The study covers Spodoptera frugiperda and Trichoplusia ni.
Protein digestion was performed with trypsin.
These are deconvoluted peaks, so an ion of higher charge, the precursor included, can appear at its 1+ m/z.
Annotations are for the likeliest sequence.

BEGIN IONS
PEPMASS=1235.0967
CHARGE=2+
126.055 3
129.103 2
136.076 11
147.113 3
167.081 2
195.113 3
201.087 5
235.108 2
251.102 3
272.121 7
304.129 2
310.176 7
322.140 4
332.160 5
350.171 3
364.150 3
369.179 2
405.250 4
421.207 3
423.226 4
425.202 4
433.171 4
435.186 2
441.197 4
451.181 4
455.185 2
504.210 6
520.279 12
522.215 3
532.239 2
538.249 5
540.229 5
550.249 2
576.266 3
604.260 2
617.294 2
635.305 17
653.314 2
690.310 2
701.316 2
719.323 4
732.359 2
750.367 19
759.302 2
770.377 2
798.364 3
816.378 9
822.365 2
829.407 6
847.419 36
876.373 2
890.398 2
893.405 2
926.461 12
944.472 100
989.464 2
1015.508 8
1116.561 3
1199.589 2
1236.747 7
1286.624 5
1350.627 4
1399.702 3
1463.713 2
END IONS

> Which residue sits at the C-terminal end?
K = lysine.

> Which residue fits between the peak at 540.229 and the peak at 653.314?
The observed gap, 113.085, agrees with the residue mass of leucine or isoleucine (L/I), 113.084.

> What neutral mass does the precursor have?
2468.179 Da, i.e. (m/z − 1.00728) × 2.

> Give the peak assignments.
129.103 -> y1-H2O+, 136.076 -> imm. Y, 147.113 -> y1+, 195.113 -> int PP, 201.087 -> int AE, 235.108 -> int YA, 251.102 -> int SY, 304.129 -> int SYA-H2O, 310.176 -> y2+, 322.140 -> int SYA, 332.160 -> b3-H2O+, 350.171 -> b3+, 364.150 -> int YAE, 405.250 -> int PPPL, 421.207 -> b4+, 423.226 -> int PPLD, 425.202 -> y3+, 435.186 -> int YAEA, 441.197 -> int PLDD, 451.181 -> int SYAE, 520.279 -> int PPPLD, 522.215 -> y4-H2O+, 532.239 -> b5-H2O+, 538.249 -> int PPLDD, 540.229 -> y4+, 550.249 -> b5+, 604.260 -> int PLDDY, 635.305 -> y5-H2O+, 653.314 -> y5+, 701.316 -> int PPLDDY, 732.359 -> y13++, 750.367 -> y6+, 822.365 -> b8+, 829.407 -> y7-H2O+, 847.419 -> y7+, 876.373 -> b9-NH3+, 893.405 -> b9+, 926.461 -> y8-H2O+, 944.472 -> y8+, 989.464 -> b10-NH3+, 1015.508 -> y9+, 1116.561 -> y10+, 1199.589 -> y11-CH4SO+, 1286.624 -> y12-CH4SO+, 1350.627 -> y12+, 1399.702 -> y13-CH4SO+, 1463.713 -> y13+

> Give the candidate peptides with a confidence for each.
VSYAEANSALLSM[Oxidation]TAPPPLDDYK
Confidence in the match: confident, 98%

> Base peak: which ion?
Peak m/z 944.472 -> y8+: the last 8 residues (PPPLDDYK), charge 1+.

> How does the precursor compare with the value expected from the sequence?
Theoretical m/z = 1235.0963, thus error = +0.3 ppm.

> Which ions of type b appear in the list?
b3, b4, b5, b8 and b9.

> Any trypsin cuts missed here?
Zero.